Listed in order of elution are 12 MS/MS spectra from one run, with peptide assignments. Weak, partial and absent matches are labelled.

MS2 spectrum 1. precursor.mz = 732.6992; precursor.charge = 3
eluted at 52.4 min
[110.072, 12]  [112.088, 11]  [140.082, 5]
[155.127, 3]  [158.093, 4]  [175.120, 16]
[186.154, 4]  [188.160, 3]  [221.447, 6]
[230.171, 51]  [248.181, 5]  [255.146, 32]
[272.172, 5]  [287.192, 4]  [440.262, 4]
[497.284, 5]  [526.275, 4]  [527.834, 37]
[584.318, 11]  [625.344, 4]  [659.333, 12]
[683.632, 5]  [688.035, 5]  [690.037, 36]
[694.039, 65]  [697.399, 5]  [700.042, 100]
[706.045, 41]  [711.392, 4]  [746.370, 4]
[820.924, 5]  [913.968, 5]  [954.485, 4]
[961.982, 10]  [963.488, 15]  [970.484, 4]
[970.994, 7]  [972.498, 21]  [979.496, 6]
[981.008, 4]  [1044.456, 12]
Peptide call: (tmt)-GGSGGNSS(ph)NDK(tmt)LSGPAPR [90%]; else (tmt)-GGSGGNS(ph)SNDK(tmt)LSGPAPR [10%]
Positional isomers that this scan does not fully resolve.
Modifications: a TMT 6/10/11-plex tag on the N-terminus, phosphorylation on S8 and a TMT 6/10/11-plex tag on K11
Precursor error: +0.9 ppm
Explained intensity: 53%
Bond coverage: 10 of 17
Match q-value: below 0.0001
Fragment ions, assuming the first: 112.088 Imm-R-17, 158.093 y1-17, 175.120 y1, 230.171 cleaved tag, 255.146 y2-17, 272.172 y2, 287.192 b1, 440.262 y4, 497.284 y5, 527.834 y8^2, 584.318 y6, 659.333 b6, 697.399 y7, 700.042 parent-98^3, 746.370 b7, 913.968 b16-98^2, 1044.456 b10-98

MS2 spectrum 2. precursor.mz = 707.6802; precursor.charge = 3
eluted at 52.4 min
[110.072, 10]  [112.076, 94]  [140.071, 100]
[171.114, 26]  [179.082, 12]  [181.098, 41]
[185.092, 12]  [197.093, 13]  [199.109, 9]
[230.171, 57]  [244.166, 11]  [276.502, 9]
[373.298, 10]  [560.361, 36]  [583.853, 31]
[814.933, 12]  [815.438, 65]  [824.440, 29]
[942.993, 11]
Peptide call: (ac)-PGPTPSGTNVGSSGRS(ph)PSK(tmt) [40%]; else (ac)-PGPTPS(ph)GTNVGSSGRSPSK(tmt) [5%]
Positional isomers that this scan does not fully resolve.
Fragment ions, assuming the first: 112.076 a1, 140.071 b1, 171.114 internal PT-28, 179.082 b2-18, 181.098 internal PT-18, 185.092 internal PS, 197.093 b2, 199.109 internal PT, 230.171 cleaved tag, 560.361 y3, 814.933 y15-98^2

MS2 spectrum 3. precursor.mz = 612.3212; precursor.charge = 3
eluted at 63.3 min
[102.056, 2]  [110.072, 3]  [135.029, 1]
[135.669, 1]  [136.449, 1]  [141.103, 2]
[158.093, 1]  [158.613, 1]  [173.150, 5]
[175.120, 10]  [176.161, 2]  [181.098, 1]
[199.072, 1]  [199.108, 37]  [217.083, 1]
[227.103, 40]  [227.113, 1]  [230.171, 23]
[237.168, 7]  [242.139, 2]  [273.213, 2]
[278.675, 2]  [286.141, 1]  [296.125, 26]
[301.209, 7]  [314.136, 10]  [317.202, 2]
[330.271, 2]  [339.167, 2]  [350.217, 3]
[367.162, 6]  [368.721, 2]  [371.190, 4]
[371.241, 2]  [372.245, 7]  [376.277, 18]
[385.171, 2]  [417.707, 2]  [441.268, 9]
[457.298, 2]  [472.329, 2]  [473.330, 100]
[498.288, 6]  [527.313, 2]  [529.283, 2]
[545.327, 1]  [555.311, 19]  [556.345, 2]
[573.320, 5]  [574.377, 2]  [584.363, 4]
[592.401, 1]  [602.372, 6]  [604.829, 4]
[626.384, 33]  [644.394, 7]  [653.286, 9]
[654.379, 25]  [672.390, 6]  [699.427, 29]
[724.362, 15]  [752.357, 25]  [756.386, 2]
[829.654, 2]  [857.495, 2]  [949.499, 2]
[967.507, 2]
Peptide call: (tmt)-AAS(ph)GGVPESAPEPK(tmt) [99%]
Modifications: a TMT 6/10/11-plex tag on the N-terminus, phosphorylation on S3 and a TMT 6/10/11-plex tag on K14
Precursor error: +7.5 ppm
Explained intensity: 77%
Bond coverage: 9 of 13
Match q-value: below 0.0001
Fragment ions: 102.056 Imm-E, 199.072 internal ES-18, 199.108 internal PE-28, 217.083 internal ES, 227.103 internal PE, 230.171 cleaved tag, 237.168 y2^2, 273.213 a1, 296.125 internal PES-18, 301.209 b1, 314.136 internal PES, 350.217 y4^2, 372.245 b2, 376.277 y1, 385.171 internal PESA, 441.268 b3-98, 473.330 y2, 498.288 b4-98, 555.311 b5-98, 584.363 y3-18, 602.372 y3, 653.286 b5, 654.379 b6-98, 699.427 y4, 724.362 a6, 752.357 b6, 857.495 y6, 967.507 b9-98

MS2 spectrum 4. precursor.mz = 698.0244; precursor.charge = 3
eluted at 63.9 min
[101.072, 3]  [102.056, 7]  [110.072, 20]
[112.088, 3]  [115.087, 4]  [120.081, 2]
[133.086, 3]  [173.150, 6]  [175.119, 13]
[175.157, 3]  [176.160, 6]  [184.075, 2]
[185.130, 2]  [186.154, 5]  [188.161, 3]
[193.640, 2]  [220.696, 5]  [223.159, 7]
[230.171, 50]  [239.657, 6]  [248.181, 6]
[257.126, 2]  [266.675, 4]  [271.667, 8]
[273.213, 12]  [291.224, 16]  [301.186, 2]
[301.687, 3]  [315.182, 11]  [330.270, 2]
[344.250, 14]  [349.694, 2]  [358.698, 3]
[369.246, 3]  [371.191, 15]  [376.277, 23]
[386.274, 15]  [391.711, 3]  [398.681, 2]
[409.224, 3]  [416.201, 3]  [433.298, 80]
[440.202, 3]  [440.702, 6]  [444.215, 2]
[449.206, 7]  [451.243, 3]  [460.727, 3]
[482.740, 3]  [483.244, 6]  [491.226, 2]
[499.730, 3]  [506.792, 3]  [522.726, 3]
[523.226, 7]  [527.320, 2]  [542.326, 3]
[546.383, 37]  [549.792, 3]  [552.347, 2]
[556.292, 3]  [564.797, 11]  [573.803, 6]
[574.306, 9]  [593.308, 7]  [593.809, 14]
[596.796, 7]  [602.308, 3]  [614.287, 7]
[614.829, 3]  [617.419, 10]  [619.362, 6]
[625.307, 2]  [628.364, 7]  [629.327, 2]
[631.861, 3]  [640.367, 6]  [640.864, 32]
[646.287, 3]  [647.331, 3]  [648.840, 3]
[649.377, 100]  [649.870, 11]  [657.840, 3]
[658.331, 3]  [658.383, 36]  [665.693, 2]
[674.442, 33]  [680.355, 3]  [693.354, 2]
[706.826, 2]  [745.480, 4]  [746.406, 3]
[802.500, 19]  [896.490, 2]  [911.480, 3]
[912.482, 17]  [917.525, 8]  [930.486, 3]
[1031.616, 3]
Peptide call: (tmt)-RSS(ph)SSTM(ox)LDGAGALGK(tmt) [65%]; else (tmt)-RS(ph)SSSTM(ox)LDGAGALGK(tmt) [25%]; else (tmt)-RSSS(ph)STM(ox)LDGAGALGK(tmt) [5%]
Positional isomers that this scan does not fully resolve.
Fragment ions, assuming the first: 112.088 Imm-R-17, 193.640 b1^2, 230.171 cleaved tag, 257.126 internal GAGA, 271.667 b3-98^2, 315.182 b4-98^2, 358.698 b5-98^2, 376.277 y1, 386.274 b1, 398.681 b5-18^2, 409.224 b6-98^2, 433.298 y2, 449.206 b6-18^2, 482.740 b7-98^2, 522.726 b7-18^2, 542.326 b3-98, 546.383 y3, 596.796 b9-98^2, 617.419 y4, 625.307 b10-98^2, 674.442 y5, 745.480 y6, 802.500 y7, 917.525 y8

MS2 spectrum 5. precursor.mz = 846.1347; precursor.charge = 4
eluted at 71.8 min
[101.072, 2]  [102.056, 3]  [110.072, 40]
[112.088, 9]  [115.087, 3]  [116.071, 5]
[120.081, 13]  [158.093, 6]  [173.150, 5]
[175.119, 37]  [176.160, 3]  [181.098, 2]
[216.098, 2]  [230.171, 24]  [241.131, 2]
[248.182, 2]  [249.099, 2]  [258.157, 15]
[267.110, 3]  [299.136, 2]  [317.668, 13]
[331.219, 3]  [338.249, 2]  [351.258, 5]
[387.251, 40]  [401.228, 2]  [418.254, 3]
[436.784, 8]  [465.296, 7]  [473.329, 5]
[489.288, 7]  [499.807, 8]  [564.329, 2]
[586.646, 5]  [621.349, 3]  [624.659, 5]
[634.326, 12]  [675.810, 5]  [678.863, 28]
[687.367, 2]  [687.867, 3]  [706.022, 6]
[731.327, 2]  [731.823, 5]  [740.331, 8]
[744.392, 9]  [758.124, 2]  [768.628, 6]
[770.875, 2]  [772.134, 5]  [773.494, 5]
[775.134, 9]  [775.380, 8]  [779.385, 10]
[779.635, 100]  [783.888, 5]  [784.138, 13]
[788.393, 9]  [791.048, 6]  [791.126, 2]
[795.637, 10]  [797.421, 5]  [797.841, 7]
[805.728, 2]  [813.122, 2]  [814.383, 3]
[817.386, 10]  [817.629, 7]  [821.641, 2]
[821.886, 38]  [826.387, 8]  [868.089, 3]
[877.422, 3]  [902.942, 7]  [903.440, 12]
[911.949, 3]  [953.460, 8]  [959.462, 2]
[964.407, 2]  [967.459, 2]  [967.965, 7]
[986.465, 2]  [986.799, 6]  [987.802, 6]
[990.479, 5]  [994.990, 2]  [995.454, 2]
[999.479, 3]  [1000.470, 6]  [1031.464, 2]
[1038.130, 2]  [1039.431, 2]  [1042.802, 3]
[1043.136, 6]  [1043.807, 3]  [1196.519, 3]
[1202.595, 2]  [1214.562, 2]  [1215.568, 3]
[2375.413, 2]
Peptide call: (tmt)-AK(tmt)DVGS(ph)ENDFADDEHSTFEDSESRR [99%]
Modifications: a TMT 6/10/11-plex tag on the N-terminus, a TMT 6/10/11-plex tag on K2 and phosphorylation on S6
Precursor error: +7.7 ppm
Explained intensity: 41%
Bond coverage: 11 of 24
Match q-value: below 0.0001
Fragment ions: 102.056 Imm-E, 110.072 Imm-H, 112.088 Imm-R-17, 120.081 Imm-F, 158.093 y1-17, 175.119 y1, 230.171 cleaved tag, 317.668 y5^2, 331.219 y2, 387.251 b3^2, 401.228 y3-17, 418.254 y3, 436.784 b4^2, 465.296 b5^2, 499.807 b6-98^2, 564.329 b7-98^2, 621.349 b8-98^2, 634.326 y5, 675.810 y11^2, 678.863 b9-98^2, 731.327 y12-18^2, 740.331 y12^2, 773.494 b3, 797.841 y13^2, 821.641 parent-98^4, 902.942 b13-98^2, 903.440 b13-98^2 isotope, 964.407 y16^2, 967.459 b14-98^2, 1196.519 y10-17

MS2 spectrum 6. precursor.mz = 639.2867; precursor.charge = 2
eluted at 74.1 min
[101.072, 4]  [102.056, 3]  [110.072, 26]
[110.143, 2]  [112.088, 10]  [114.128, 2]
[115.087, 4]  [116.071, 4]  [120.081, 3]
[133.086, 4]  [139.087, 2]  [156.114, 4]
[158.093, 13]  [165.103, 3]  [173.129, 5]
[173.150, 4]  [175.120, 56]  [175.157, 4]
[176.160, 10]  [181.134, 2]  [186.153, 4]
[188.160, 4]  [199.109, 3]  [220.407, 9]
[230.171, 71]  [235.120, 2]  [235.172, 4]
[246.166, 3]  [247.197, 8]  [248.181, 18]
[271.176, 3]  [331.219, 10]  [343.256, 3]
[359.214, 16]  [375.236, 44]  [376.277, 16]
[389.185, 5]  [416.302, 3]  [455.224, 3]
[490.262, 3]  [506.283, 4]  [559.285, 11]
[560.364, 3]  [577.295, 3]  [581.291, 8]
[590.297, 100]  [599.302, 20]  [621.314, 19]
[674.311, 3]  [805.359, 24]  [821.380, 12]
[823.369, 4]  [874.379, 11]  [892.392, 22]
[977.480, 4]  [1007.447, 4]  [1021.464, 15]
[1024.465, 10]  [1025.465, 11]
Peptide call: (tmt)-EFDS(ph)DSLR [99%]
Modifications: a TMT 6/10/11-plex tag on the N-terminus and phosphorylation on S4
Precursor error: +3.8 ppm
Explained intensity: 62%
Bond coverage: 6 of 7
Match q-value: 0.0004
Fragment ions: 102.056 Imm-E, 112.088 Imm-R-17, 120.081 Imm-F, 158.093 y1-17, 175.120 y1, 230.171 cleaved tag, 271.176 y2-17, 331.219 a1, 359.214 b1, 375.236 y3, 490.262 y4, 506.283 b2, 559.285 y5-98, 590.297 parent-98^2, 621.314 b3, 674.311 y6-98, 805.359 b5-98, 821.380 y7-98, 892.392 b6-98

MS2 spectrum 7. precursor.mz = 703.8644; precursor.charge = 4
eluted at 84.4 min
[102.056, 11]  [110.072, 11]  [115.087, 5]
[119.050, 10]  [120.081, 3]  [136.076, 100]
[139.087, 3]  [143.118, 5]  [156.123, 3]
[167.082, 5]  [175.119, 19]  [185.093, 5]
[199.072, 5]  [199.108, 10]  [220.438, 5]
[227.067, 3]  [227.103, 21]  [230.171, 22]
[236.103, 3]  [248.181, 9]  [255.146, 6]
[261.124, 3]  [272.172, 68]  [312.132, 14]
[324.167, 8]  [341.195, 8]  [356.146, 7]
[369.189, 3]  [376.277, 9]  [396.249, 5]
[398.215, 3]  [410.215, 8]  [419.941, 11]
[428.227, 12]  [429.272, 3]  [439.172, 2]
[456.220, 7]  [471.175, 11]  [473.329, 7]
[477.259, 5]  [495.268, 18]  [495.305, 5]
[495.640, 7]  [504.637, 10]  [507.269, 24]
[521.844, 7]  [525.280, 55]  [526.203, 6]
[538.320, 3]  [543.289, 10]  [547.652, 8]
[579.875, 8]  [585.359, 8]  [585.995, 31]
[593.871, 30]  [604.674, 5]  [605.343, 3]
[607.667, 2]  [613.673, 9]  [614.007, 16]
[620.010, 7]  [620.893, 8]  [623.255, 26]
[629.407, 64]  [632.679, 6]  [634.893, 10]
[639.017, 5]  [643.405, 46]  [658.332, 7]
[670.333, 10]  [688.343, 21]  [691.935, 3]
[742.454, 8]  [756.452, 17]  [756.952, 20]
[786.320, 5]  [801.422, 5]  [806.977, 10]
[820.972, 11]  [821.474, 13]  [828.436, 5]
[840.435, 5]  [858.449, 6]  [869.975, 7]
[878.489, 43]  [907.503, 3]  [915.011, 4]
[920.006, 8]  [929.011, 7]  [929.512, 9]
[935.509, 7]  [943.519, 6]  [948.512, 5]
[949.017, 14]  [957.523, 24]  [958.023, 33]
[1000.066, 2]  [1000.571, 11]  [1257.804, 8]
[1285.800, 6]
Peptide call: (tmt)-LRK(tmt)GESGVPEEDTGLYPSS(ph)PR [98%]
Modifications: a TMT 6/10/11-plex tag on the N-terminus, a TMT 6/10/11-plex tag on K3 and phosphorylation on S19
Precursor error: +2.7 ppm
Explained intensity: 67%
Bond coverage: 15 of 20
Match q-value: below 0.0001
Fragment ions: 102.056 Imm-E, 136.076 Imm-Y, 167.082 internal PS-18, 175.119 y1, 185.093 internal PS, 199.108 internal PE-28, 227.103 internal PE, 230.171 cleaved tag, 255.146 y2-17, 261.124 internal YP, 272.172 y2, 312.132 y5^2, 341.195 y3-98, 356.146 internal PEE, 396.249 b7^3, 428.227 y4-98, 429.272 b8^3, 439.172 y3, 471.175 internal PEED, 504.637 b10^3, 521.844 b5^2, 525.280 y5-98, 526.203 y4, 547.652 b11^3, 585.359 b7-17^2, 585.995 b12^3, 593.871 b7^2, 623.255 y5, 634.893 b8-17^2, 643.405 b8^2, 688.343 y6-98, 691.935 b9^2, 756.452 b10^2, 756.952 b10^2 isotope, 786.320 y6, 801.422 y7-98, 820.972 b11^2, 821.474 b11^2 isotope, 858.449 y8-98, 869.975 b12-17^2, 878.489 b12^2, 920.006 b13-18^2, 929.011 b13^2, 929.512 b13^2 isotope, 948.512 b14-18^2, 949.017 b14-17^2, 957.523 b14^2, 958.023 b14^2 isotope, 1257.804 a8, 1285.800 b8

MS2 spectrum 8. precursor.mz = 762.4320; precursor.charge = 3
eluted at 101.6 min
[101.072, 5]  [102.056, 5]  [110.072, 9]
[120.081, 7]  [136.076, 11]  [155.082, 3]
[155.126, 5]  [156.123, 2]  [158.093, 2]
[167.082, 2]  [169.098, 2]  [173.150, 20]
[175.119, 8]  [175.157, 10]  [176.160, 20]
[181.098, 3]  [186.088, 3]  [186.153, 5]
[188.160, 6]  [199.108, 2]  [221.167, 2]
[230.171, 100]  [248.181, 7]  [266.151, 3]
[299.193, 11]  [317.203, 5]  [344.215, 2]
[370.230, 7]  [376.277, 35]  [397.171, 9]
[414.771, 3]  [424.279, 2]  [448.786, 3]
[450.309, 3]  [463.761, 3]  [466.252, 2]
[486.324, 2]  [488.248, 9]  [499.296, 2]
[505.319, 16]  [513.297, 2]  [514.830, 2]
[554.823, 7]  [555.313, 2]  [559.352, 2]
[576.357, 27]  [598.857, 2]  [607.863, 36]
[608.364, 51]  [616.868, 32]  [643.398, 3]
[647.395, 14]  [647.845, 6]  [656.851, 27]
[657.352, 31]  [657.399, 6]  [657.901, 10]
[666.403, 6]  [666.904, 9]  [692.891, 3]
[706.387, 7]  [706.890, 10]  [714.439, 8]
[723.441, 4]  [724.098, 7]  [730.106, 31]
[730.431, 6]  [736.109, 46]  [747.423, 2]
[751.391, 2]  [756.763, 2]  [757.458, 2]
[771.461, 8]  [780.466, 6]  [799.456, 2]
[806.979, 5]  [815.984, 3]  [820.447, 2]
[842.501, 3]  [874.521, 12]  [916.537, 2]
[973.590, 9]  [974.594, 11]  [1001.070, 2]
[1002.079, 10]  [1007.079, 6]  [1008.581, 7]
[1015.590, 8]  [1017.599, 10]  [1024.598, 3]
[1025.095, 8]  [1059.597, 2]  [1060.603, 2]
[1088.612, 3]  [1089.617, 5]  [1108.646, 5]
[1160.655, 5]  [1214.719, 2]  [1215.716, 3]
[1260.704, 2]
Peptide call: (tmt)-S(ph)ATK(tmt)VTADVINAAEK(tmt) [90%]; else (tmt)-SAT(ph)K(tmt)VTADVINAAEK(tmt) [10%]
Positional isomers that this scan does not fully resolve.
Modifications: a TMT 6/10/11-plex tag on the N-terminus, phosphorylation on S1, a TMT 6/10/11-plex tag on K4 and a TMT 6/10/11-plex tag on K15
Precursor error: +4.1 ppm
Explained intensity: 48%
Bond coverage: 10 of 14
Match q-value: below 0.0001
Fragment ions, assuming the first: 102.056 Imm-E, 230.171 cleaved tag, 370.230 b2-98, 376.277 y1, 397.171 b1, 414.771 b4-98^2, 463.761 b4^2, 505.319 y2, 513.297 b5^2, 514.830 b6-98^2, 576.357 y3, 607.863 b8-98^2, 608.364 b8-98^2 isotope, 647.395 y4, 647.845 b8-18^2, 656.851 b8^2, 657.352 b8^2 isotope, 657.399 b9-98^2, 706.387 b9^2, 706.890 b9^2 isotope, 874.521 y6, 973.590 y7, 974.594 y7 isotope, 1088.612 y8, 1214.719 b8-98, 1215.716 b8-98 isotope, 1260.704 y10

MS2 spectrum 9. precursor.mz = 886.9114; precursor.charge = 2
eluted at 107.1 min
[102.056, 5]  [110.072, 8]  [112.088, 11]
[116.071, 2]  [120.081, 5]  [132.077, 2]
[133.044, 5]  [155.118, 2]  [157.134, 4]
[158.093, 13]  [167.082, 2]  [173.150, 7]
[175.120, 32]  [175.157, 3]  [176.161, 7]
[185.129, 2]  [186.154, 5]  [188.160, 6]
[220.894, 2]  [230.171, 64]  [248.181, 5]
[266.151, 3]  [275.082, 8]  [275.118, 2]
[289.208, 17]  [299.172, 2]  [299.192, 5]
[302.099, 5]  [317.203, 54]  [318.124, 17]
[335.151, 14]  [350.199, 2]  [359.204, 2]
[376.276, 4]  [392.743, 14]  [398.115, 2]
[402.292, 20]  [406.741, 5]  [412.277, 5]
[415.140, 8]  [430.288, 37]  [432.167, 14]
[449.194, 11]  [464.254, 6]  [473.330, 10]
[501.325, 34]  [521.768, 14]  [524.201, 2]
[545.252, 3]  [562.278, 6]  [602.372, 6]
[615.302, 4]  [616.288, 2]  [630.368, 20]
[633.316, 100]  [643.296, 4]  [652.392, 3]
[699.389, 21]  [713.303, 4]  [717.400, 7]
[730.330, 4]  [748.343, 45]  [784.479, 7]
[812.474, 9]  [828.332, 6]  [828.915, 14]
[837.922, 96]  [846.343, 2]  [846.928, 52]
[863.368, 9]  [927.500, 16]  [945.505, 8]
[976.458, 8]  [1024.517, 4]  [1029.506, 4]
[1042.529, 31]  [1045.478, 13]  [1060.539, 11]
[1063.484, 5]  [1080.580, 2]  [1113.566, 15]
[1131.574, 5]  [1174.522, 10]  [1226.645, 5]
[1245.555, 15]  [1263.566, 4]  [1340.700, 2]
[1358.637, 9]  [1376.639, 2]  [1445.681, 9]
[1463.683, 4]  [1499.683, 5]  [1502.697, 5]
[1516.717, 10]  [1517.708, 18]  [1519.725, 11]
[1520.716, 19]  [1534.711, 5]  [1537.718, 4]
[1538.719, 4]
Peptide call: (tmt)-SLAES(ph)IDDALNC(cam)R [99%]
Modifications: a TMT 6/10/11-plex tag on the N-terminus, phosphorylation on S5 and carbamidomethylation on C12
Precursor error: +3.8 ppm
Explained intensity: 69%
Bond coverage: 12 of 12
Fragment ions: 102.056 Imm-E, 112.088 Imm-R-17, 133.044 Imm-C(cam), 157.134 internal LA-28, 158.093 y1-17, 175.120 y1, 185.129 internal LA, 230.171 cleaved tag, 275.082 internal NC(cam), 289.208 a1, 299.172 internal ALN, 302.099 internal DDA, 317.203 b1, 318.124 y2-17, 335.151 y2, 402.292 a2, 412.277 b2-18, 430.288 b2, 432.167 y3-17, 449.194 y3, 473.330 a3, 501.325 b3, 545.252 y4-17, 562.278 y4, 602.372 a4, 616.288 y5-17, 630.368 b4, 633.316 y5, 699.389 b5-98, 730.330 y6-18, 748.343 y6, 812.474 b6-98, 837.922 parent-98^2, 846.343 y7-17, 863.368 y7, 927.500 b7-98, 976.458 y8, 1042.529 b8-98, 1045.478 y9-98, 1113.566 b9-98, 1174.522 y10-98, 1226.645 b10-98, 1245.555 y11-98, 1340.700 b11-98, 1358.637 y12-98

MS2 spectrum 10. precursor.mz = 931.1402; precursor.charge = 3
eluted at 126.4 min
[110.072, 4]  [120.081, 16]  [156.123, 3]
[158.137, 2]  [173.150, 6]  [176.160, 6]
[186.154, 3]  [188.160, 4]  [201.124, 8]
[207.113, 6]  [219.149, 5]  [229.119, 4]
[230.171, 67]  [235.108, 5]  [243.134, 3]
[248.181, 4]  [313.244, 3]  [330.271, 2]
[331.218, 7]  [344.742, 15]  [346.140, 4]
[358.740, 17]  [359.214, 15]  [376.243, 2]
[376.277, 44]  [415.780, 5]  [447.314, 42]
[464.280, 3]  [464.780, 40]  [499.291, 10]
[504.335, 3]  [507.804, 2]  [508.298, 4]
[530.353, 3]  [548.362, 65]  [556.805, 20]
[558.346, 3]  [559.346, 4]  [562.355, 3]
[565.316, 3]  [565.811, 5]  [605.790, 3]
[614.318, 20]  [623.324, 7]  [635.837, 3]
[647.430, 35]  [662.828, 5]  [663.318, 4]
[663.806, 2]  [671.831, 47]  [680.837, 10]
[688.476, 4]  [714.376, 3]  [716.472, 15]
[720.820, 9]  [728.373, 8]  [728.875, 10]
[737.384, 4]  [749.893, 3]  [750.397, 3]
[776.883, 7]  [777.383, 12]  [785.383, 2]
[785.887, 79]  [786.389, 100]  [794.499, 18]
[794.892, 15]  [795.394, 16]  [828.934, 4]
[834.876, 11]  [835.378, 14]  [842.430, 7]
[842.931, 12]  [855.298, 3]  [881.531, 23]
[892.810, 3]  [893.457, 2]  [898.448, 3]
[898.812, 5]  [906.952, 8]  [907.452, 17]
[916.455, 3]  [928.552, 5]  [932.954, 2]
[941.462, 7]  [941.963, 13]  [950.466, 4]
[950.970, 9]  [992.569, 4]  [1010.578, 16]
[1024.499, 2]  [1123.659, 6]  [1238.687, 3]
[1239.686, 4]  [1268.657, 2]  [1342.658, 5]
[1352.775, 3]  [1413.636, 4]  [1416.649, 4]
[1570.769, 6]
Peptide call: (tmt)-EK(tmt)PDS(ph)DDDLDIESFVTAK(tmt) [99%]
Modifications: a TMT 6/10/11-plex tag on the N-terminus, a TMT 6/10/11-plex tag on K2, phosphorylation on S5 and a TMT 6/10/11-plex tag on K18
Precursor error: +6.0 ppm
Explained intensity: 77%
Bond coverage: 14 of 17
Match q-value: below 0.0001
Fragment ions: 120.081 Imm-F, 201.124 internal VT, 207.113 internal SF-28, 229.119 internal DL, 230.171 cleaved tag, 235.108 internal SF, 243.134 internal IE, 331.218 a1, 358.740 b2^2, 359.214 b1, 376.277 y1, 447.314 y2, 464.780 b4^2, 499.291 b5-98^2, 530.353 y3-18, 548.362 y3, 556.805 b6-98^2, 605.790 b6^2, 614.318 b7-98^2, 647.430 y4, 671.831 b8-98^2, 688.476 a2, 716.472 b2, 720.820 b8^2, 728.373 b9-98^2, 728.875 b9-98^2 isotope, 785.887 b10-98^2, 786.389 b10-98^2 isotope, 794.499 y5, 834.876 b10^2, 835.378 b10^2 isotope, 842.430 b11-98^2, 842.931 b11-98^2 isotope, 881.531 y6, 906.952 b12-98^2, 907.452 b12-98^2 isotope, 928.552 b4, 950.466 b13-98^2, 950.970 b13-98^2 isotope, 992.569 y7-18, 1010.578 y7, 1123.659 y8, 1238.687 y9, 1239.686 y9 isotope, 1342.658 b8-98, 1570.769 b10-98

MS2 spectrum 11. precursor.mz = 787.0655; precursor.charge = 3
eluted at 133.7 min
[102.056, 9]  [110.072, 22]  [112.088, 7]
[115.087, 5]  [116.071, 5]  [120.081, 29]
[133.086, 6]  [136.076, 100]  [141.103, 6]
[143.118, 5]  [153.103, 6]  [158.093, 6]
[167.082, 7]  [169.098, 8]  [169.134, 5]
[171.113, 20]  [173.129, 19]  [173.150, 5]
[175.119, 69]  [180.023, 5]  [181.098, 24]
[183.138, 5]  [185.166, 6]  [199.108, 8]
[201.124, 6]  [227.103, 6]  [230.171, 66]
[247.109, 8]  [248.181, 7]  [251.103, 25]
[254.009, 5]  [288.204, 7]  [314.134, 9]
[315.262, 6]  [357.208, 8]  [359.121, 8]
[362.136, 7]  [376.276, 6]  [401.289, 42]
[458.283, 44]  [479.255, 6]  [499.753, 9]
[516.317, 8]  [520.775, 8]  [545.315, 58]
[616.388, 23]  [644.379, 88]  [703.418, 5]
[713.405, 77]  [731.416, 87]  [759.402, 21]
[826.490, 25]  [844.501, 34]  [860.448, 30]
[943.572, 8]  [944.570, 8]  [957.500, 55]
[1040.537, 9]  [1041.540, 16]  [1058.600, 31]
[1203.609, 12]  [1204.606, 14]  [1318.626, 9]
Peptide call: (tmt)-IDSVSLVDYT(ph)PTDQDLLR [99%]
Modifications: a TMT 6/10/11-plex tag on the N-terminus and phosphorylation on T10
Precursor error: +8.0 ppm
Explained intensity: 82%
Bond coverage: 14 of 17
Fragment ions: 112.088 Imm-R-17, 136.076 Imm-Y, 158.093 y1-17, 171.113 internal PT-28, 173.129 internal SL-28, 175.119 y1, 181.098 internal PT-18, 199.108 internal PT, 201.124 internal SL, 230.171 cleaved tag, 288.204 y2, 314.134 internal PTD, 315.262 a1, 359.121 internal DQD, 401.289 y3, 458.283 b2, 479.255 y8^2, 516.317 y4, 520.775 y9-98^2, 545.315 b3, 616.388 a4, 644.379 b4, 703.418 a5, 713.405 b5-18, 731.416 b5, 759.402 y6, 826.490 b6-18, 844.501 b6, 860.448 y7, 943.572 b7, 944.570 b7 isotope, 957.500 y8, 1040.537 y9-98, 1058.600 b8, 1203.609 y10-98, 1204.606 y10-98 isotope, 1318.626 y11-98

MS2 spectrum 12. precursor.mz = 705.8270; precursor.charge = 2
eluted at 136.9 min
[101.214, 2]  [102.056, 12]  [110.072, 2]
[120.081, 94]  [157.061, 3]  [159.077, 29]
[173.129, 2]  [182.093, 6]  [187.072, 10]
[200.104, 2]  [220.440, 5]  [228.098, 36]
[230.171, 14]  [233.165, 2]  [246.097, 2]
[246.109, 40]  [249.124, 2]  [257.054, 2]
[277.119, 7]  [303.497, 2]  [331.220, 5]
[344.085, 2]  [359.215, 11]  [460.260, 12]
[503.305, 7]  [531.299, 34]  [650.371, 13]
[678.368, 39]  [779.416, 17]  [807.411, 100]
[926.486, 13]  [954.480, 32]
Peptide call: (tmt)-ETAFEFLSS(ph)A [90%]; else (tmt)-ETAFEFLS(ph)SA [10%]
Positional isomers that this scan does not fully resolve.
Modifications: a TMT 6/10/11-plex tag on the N-terminus and phosphorylation on S9
Precursor error: +5.4 ppm
Explained intensity: 87%
Bond coverage: 8 of 9
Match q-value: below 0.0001
Fragment ions, assuming the first: 102.056 Imm-E, 120.081 Imm-F, 159.077 y2-98, 230.171 cleaved tag, 246.109 y3-98, 249.124 internal FE-28, 257.054 y2, 277.119 internal FE, 331.220 a1, 344.085 y3, 359.215 b1, 460.260 b2, 503.305 a3, 531.299 b3, 650.371 a4, 678.368 b4, 779.416 a5, 807.411 b5, 926.486 a6, 954.480 b6

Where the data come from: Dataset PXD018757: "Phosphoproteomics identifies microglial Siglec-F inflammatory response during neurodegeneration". Sample: Mus musculus. Urea lysis, trypsin digestion, TMT 6/10-plex labelling, pTyr IP plus IMAC, pSer/pThr motif IP, high-pH fractionation, Fe-NTA; nanoLC-MS/MS on Q Exactive Plus/HF-X Orbitrap, HCD. Sample conditions: method: TMT labelled, phosphopeptide enrichment, LC-MS/MS. Protease for the digest: trypsin. The spectra were recorded with HCD fragmentation.